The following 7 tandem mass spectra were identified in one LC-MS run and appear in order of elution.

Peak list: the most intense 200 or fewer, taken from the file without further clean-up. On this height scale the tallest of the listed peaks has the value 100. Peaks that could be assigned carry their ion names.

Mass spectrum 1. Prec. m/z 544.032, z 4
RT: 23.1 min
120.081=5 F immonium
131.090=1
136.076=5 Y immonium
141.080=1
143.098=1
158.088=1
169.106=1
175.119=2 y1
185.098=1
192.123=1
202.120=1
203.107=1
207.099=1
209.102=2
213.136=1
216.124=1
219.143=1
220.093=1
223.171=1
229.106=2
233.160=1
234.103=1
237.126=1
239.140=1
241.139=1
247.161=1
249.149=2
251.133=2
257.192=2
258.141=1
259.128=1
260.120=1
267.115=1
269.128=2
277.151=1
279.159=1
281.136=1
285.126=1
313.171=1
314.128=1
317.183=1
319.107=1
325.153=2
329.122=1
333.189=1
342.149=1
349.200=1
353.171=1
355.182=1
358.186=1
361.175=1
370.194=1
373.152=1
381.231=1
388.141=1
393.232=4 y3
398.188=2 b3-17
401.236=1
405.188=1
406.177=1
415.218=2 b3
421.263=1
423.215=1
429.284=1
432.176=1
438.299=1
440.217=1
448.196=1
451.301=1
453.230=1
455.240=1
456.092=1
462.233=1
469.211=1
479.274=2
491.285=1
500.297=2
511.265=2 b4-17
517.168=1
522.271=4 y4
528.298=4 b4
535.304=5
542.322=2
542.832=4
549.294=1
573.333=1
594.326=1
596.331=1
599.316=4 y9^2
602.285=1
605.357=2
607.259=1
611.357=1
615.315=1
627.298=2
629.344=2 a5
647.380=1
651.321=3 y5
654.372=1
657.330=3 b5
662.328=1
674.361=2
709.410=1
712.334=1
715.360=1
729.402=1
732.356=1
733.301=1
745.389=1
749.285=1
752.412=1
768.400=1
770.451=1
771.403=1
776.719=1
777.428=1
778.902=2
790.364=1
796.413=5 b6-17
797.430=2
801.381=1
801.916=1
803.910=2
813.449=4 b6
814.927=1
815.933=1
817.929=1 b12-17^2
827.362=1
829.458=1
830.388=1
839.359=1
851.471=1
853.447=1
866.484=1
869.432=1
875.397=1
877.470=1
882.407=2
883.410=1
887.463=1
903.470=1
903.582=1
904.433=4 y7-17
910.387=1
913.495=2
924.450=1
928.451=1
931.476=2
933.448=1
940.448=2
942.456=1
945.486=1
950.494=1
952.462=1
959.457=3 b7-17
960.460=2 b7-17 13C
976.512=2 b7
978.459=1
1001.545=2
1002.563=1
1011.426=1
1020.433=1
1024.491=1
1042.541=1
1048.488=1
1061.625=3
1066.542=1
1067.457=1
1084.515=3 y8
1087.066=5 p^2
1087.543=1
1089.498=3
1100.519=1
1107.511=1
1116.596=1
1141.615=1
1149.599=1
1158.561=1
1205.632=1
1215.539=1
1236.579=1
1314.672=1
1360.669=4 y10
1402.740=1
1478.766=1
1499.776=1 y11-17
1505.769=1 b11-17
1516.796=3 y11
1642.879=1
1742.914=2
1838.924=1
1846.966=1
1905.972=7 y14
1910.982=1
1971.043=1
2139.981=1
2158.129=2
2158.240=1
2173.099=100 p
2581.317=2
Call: [-17.0265]-QRFLERYIYNREEFAR, 0.99
Molecular formula: C99H145N29O27; Backbone bonds with an ion: 11 of 15; From protein: HLA class II histocompatibility antigen, DP beta 1 chain (HLA-DPB1, P04440); Measured neutral mass: 2172.099 Da; Order not fixed by the main ion series: Q1-R2, Y9-R11, F14-A15

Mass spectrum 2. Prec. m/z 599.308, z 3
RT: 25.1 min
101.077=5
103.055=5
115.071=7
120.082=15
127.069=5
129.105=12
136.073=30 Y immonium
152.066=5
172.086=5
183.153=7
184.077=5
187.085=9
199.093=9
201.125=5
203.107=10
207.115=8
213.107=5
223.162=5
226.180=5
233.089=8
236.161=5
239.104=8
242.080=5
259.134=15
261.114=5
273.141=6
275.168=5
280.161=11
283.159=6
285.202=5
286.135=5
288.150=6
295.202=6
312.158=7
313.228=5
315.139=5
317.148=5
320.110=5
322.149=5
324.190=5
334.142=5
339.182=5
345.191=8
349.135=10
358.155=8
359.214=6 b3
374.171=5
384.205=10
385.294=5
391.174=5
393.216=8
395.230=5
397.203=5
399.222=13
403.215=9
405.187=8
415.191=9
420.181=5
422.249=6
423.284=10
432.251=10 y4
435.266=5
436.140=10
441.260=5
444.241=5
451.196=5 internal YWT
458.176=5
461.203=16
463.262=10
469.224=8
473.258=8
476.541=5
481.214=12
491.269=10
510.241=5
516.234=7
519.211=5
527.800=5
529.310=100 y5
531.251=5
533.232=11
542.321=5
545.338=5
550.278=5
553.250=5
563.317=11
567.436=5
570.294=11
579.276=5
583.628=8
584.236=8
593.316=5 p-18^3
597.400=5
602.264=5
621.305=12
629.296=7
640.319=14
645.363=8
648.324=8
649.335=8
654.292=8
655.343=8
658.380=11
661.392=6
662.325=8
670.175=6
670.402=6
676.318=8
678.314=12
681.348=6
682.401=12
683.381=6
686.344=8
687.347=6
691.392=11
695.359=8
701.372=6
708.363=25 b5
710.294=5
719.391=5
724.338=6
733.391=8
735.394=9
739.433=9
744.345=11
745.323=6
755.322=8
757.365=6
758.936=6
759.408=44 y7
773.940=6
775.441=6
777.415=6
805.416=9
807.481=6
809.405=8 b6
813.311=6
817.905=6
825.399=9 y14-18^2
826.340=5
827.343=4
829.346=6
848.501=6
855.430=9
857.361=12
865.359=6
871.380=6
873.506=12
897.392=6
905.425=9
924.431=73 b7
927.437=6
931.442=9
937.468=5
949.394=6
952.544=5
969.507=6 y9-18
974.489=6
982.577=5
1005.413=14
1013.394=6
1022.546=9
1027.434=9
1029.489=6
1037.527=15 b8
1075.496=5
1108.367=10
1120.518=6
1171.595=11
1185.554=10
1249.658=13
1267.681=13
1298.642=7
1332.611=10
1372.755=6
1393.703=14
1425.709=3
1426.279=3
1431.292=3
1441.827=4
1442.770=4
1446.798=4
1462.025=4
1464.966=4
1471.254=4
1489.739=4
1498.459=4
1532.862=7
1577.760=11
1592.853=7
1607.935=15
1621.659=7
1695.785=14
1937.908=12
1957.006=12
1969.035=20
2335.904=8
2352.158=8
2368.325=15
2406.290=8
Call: KMVYWTDITEPSIGR, 0.90
Molecular formula: C81H126N20O24S; Backbone bonds with an ion: 7 of 14; From protein: Nidogen-1 (NID1, P14543); Measured neutral mass: 1794.902 Da; Order not fixed by the main ion series: K1-V3, Y4-W5, T9-E10, S12-R15

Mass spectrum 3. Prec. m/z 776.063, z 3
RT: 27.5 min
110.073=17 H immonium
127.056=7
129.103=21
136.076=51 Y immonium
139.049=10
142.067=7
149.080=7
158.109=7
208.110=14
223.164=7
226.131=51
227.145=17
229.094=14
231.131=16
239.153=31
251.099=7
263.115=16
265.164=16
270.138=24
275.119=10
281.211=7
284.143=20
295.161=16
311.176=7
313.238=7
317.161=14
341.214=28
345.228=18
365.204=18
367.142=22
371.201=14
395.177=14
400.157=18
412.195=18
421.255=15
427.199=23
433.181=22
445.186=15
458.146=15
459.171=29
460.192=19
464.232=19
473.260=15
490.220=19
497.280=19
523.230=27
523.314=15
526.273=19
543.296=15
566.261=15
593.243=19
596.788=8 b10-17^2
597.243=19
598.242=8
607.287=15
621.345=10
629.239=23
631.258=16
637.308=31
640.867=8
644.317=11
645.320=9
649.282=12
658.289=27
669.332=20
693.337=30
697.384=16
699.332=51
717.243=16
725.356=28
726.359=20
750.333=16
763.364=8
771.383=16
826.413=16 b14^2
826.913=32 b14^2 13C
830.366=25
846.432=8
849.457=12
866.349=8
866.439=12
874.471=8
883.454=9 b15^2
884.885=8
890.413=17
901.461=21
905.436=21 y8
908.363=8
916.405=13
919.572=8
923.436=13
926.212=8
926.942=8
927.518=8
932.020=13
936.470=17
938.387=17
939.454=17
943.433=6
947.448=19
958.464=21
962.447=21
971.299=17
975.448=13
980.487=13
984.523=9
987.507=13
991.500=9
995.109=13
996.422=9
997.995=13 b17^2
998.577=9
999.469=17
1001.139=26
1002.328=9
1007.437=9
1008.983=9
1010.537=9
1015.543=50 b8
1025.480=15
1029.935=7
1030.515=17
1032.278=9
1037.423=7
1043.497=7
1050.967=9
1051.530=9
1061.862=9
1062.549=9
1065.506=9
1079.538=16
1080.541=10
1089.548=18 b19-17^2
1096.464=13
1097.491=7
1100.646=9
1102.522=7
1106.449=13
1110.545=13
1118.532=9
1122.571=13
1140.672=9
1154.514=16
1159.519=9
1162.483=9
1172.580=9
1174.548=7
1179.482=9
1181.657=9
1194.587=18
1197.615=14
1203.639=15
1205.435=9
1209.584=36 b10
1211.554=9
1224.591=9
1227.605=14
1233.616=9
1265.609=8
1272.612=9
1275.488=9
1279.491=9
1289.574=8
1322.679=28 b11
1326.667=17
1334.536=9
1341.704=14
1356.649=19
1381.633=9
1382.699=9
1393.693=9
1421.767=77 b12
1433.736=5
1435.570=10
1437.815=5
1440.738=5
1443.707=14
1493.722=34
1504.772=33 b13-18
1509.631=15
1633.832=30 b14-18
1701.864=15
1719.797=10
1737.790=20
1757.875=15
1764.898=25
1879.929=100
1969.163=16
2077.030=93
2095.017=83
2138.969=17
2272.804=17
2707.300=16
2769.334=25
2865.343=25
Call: KPWLEPTYHGIVTENDNTVL, 0.90
Molecular formula: C106H160N26O33; Backbone bonds with an ion: 7 of 19; From protein: Calsyntenin-1 (CLSTN1, O94985); Measured neutral mass: 2325.167 Da; Order not fixed by the main ion series: K1-Y8, H9-G10, T13-E14, D16-N17, T18-L20

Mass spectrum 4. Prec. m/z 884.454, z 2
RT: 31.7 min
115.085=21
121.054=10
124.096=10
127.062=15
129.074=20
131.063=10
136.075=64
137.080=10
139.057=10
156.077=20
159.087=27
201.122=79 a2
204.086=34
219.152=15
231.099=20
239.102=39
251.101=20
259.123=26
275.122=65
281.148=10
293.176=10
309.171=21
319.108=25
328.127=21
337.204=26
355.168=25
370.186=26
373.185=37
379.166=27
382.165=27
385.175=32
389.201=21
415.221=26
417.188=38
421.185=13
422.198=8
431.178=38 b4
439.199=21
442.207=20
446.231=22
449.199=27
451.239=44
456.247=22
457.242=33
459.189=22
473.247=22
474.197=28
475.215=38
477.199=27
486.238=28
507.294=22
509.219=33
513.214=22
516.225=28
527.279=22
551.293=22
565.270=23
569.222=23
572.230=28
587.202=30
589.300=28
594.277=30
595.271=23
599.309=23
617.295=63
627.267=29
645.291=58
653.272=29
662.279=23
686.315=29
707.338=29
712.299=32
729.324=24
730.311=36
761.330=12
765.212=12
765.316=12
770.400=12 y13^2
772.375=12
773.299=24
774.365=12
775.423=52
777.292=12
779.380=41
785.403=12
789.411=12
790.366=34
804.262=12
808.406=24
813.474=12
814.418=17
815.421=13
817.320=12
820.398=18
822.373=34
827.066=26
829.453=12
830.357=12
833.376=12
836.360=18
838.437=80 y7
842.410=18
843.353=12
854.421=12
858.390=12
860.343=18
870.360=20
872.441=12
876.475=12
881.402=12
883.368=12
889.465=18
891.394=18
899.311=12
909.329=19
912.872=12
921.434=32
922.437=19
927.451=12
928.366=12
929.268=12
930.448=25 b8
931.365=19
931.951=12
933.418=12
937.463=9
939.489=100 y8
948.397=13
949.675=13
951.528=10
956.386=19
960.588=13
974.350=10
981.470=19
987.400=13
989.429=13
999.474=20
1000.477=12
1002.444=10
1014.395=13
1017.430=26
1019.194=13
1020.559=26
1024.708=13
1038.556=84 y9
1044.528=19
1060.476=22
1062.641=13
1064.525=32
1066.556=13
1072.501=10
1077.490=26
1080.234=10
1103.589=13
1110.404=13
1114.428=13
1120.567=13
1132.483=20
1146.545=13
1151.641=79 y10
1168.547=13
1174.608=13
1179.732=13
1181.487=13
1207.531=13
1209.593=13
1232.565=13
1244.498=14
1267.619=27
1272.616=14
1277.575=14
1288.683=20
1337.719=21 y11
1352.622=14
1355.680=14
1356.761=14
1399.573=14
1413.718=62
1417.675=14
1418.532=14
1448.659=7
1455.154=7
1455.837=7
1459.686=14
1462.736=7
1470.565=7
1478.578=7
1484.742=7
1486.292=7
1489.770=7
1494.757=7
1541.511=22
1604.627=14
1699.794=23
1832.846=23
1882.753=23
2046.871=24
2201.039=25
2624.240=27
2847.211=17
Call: DLSDWLVTPQESHKL, 0.90
Molecular formula: C79H122N20O26; Backbone bonds with an ion: 6 of 14; From protein: Nuclear receptor coactivator 4 (NCOA4, Q13772); Measured neutral mass: 1766.893 Da; Order not fixed by the main ion series: D1-L2, S3-D4, P9-L15

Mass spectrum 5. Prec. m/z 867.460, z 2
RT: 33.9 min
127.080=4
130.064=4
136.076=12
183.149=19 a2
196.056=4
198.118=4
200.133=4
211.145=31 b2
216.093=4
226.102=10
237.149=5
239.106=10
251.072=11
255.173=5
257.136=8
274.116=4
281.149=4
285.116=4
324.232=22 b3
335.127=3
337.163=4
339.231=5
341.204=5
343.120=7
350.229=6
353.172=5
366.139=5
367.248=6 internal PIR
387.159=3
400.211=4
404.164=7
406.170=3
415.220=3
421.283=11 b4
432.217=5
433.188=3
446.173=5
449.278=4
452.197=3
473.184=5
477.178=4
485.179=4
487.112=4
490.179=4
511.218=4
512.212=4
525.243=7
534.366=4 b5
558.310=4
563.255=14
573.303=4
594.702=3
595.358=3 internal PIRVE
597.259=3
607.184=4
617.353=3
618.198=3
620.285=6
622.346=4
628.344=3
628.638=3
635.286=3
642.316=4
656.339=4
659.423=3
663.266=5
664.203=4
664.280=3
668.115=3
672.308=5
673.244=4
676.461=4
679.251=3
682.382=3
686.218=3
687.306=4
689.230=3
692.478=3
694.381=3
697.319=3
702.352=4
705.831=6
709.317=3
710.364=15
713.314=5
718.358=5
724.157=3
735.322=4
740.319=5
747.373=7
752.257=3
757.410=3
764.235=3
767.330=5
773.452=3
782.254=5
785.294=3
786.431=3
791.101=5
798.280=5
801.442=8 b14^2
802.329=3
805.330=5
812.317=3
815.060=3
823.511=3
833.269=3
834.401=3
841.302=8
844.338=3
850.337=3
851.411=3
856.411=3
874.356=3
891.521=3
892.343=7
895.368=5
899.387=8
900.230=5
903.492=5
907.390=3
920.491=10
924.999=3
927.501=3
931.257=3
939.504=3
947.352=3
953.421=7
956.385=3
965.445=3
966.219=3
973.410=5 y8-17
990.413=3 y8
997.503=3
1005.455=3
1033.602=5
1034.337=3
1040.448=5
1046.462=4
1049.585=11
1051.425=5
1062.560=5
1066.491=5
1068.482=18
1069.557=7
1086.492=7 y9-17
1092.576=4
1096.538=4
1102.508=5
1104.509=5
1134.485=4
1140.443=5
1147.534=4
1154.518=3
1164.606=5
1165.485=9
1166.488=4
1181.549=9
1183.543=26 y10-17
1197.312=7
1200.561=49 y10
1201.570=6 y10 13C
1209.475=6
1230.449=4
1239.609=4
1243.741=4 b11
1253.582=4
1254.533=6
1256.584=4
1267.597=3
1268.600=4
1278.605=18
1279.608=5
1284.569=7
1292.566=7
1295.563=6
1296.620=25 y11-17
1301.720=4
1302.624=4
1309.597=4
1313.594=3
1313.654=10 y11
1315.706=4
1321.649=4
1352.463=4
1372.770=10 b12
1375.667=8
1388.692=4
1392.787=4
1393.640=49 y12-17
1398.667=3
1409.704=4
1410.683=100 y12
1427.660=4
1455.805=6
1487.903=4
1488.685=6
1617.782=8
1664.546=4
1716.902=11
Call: LPLPLPIRVEDENDN, 0.90
Molecular formula: C76H124N20O26; Backbone bonds with an ion: 8 of 14; From protein: Desmocollin-3 (DSC3, Q14574); Measured neutral mass: 1732.905 Da; Order not fixed by the main ion series: L1-P2, P6-I7, R8-D11, N13-D14

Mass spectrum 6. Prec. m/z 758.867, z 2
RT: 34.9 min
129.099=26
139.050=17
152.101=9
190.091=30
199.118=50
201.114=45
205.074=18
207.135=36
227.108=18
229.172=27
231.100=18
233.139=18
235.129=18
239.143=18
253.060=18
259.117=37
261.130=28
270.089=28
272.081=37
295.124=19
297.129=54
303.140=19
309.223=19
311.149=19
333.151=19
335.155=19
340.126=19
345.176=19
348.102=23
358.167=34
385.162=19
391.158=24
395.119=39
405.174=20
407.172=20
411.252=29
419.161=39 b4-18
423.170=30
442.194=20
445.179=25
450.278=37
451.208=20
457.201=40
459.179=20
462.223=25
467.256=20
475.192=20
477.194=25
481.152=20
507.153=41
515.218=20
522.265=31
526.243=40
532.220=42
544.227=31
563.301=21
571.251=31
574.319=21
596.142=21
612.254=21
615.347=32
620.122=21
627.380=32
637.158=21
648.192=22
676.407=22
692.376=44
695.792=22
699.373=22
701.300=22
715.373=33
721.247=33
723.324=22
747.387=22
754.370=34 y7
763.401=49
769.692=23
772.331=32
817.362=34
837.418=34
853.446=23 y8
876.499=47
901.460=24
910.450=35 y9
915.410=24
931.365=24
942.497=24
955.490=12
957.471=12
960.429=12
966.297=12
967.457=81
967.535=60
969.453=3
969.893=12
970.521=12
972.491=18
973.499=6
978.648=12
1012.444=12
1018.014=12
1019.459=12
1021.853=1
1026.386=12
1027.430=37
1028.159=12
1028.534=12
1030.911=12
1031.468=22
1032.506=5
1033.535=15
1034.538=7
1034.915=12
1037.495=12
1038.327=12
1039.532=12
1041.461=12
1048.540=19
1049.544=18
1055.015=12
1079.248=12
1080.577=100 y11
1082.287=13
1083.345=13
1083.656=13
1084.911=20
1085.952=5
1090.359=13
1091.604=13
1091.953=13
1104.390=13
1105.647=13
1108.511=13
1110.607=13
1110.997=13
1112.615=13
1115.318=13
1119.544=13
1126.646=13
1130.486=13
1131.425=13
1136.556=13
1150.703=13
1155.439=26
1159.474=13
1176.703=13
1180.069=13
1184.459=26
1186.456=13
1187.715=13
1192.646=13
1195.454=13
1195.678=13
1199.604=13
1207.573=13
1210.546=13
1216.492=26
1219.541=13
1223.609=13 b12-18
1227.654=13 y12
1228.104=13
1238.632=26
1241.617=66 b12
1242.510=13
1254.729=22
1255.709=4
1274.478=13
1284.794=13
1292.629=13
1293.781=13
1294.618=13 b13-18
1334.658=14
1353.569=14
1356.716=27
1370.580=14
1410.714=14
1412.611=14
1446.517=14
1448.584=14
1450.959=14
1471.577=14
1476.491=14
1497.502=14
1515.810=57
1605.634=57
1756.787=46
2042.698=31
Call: DSSFLGGVVHLEAGE, 0.90
Molecular formula: C66H101N17O24; Backbone bonds with an ion: 6 of 14; From protein: Tumor necrosis factor ligand superfamily member 14 (TNFSF14, O43557); Measured neutral mass: 1515.719 Da; Order not fixed by the main ion series: D1-S3, L5-G6, V9-E12, A13-E15

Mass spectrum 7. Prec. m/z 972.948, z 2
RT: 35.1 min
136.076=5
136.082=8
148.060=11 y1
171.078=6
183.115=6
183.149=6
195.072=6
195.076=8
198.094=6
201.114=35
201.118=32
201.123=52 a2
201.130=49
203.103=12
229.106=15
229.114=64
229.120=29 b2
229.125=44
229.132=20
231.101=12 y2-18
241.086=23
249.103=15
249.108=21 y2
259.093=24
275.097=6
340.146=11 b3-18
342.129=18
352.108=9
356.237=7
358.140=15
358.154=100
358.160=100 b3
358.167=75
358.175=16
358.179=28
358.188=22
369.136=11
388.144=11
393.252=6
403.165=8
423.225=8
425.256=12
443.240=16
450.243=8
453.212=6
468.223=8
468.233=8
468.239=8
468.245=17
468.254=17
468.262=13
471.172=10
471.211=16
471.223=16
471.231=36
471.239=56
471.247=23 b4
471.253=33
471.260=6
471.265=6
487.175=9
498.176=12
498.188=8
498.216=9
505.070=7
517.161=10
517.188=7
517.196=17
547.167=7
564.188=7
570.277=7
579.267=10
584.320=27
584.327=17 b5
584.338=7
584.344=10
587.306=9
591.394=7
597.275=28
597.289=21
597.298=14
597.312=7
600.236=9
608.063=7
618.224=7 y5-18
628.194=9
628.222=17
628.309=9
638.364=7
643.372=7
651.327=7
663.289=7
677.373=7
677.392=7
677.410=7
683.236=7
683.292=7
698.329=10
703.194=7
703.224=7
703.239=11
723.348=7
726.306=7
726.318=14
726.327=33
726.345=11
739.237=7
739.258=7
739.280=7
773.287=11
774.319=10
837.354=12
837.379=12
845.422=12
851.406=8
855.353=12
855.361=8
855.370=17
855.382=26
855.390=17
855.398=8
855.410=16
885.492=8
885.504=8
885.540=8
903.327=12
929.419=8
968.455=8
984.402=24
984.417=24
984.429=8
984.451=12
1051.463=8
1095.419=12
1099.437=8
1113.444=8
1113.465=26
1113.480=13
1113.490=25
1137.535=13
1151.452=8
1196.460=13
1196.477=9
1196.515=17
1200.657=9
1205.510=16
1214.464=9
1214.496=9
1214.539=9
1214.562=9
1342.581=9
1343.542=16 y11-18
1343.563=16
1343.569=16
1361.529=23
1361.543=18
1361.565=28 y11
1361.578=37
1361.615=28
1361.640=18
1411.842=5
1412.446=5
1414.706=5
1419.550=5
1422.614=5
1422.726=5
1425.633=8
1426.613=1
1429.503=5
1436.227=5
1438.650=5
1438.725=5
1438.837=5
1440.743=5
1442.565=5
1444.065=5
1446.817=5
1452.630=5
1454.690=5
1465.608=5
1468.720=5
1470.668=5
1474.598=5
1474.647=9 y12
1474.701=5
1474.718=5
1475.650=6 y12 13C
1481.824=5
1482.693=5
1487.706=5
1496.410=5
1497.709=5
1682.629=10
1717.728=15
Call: DIEIIPIQEEEEEETE, 0.90
Molecular formula: C82H129N17O37; Backbone bonds with an ion: 6 of 15; From protein: B-lymphocyte antigen CD20 (MS4A1, P11836); Measured neutral mass: 1943.881 Da; Order not fixed by the main ion series: D1-I2, P6-E14

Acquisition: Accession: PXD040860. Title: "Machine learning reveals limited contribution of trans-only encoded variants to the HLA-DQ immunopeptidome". The sample originates from Homo sapiens. Experimental condition: run type: fraction series; strain: IHW09031; material: HLA-homozygous B lymphoblastoid cells; medium: RPMI with 15% fetal bovine serum and sodium pyruvate; extract: HLA-DQ-bound peptides (SPVL3 antibody affinity eluate); fraction: RP-HPLC fraction 23. These are peptides measured without any protease digest. Mass spectrometer: TripleTOF 5600.